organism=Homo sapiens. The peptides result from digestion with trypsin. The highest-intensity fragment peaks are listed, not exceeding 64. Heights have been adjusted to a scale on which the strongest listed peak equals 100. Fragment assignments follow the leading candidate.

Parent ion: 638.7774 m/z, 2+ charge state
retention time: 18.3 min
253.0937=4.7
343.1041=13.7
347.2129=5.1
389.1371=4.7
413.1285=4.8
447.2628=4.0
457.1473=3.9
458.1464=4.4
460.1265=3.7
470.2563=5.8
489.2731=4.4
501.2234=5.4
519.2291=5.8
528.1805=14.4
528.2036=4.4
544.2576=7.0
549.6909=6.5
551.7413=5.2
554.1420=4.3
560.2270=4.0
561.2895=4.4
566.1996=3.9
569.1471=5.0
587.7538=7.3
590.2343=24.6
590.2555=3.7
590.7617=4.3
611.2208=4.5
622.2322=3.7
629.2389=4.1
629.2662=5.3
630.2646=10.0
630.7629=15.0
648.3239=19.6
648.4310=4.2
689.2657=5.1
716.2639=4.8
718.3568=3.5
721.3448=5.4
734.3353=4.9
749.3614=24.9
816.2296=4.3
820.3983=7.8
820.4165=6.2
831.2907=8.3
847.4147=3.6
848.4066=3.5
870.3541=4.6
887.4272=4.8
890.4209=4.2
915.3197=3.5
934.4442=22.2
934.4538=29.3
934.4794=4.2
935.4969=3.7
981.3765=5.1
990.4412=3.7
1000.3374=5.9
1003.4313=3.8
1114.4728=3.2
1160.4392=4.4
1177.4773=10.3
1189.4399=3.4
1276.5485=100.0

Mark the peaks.
343.1041 b2, 457.1473 b3, 528.1805 b4, 544.2576 y5-NH3, 561.2895 y5, 611.2208 b5-H2O, 629.2389 b5, 630.2646 p-NH3 2+, 630.7629 p-NH3 2+ M+1, 648.3239 y6, 716.2639 b6, 749.3614 y7, 820.3983 y8, 831.2907 b7, 934.4442 y9, 1000.3374 b9-NH3, 1160.4392 y10-NH3, 1177.4773 y10, 1276.5485 p

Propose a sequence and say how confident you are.
VY[+79.9663]NATSDADLK
Estimated confidence: 99%
Not ruled out: none close

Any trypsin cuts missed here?
None present.

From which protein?
E3 ubiquitin-protein ligase MYCBP2 (MYCBP2, O75592), residues 3939 to 3949.

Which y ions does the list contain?
y5, y6, y7, y8, y9 and y10.